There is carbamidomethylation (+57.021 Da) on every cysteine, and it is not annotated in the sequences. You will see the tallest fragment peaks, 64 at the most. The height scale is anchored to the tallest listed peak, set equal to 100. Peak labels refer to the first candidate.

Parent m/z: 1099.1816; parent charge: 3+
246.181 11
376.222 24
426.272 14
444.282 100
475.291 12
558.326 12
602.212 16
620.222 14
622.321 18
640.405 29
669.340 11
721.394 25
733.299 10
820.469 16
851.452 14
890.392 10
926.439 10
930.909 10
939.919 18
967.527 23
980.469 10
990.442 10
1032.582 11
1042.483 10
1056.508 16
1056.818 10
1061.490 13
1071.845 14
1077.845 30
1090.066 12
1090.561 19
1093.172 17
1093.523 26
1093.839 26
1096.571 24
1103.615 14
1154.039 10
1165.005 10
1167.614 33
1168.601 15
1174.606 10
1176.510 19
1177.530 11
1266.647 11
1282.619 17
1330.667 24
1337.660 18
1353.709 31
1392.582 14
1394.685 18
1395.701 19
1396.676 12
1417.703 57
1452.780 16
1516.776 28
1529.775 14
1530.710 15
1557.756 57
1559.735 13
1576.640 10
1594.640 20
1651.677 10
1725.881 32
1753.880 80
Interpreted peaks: y_3+ at 376.222 | y_4+ at 475.291 | y_5+ at 622.321 | y_6+ at 721.394 | y_7+ at 820.469 | y_8+ at 967.527 | y_9+ at 1096.571 | y_10+ at 1167.614 | y_11+ at 1330.667 | y_12+ at 1417.703 | y_13+ at 1516.776 | y_15++ at 851.452 | b_5+ at 620.222 | b_6+ at 733.299 | b_8+ at 990.442 | b_9+ at 1061.490 | b_10+ at 1176.510 | b_12+ at 1392.582 | b_14+ at 1594.640 | b_15+ at 1651.677 | b_16++ at 890.392 | b_17++ at 939.919 | b_21++ at 1165.005 | y_5-CH4SO+ at 558.326 | y_10-CH4SO+ at 1103.615 | y_12-CH4SO+ at 1353.709 | y_13-CH4SO+ at 1452.780 | b_5-H2O+ at 602.212 | b_14-H2O+ at 1576.640 | b_17-H2O++ at 930.909 | p-CH4SO+++ at 1077.845 | p-H2O+++ at 1093.172 | p-NH3+++ at 1093.523
Best match: EIDDM(+15.99)IKEADTDSDGKVSYAEFVVM(+15.99)VTQK
Est. probability: 0.99
PTMs: oxidation on M5 and oxidation on M25 | Calculated mass: 3294.5160 Da | Explained intensity: 49% | Cleavages seen: 19 of 28 | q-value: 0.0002 | Neutral mass: 3294.523 Da

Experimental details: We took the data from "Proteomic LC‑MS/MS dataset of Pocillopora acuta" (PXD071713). The sample under study is from Pocillopora acuta. Conditions of this sample: material: whole larvae (pool of 10); time: stage 4 settler. The protein sample was treated with trypsin for digestion. MS/MS on Q Exactive HF, fragmentation by HCD.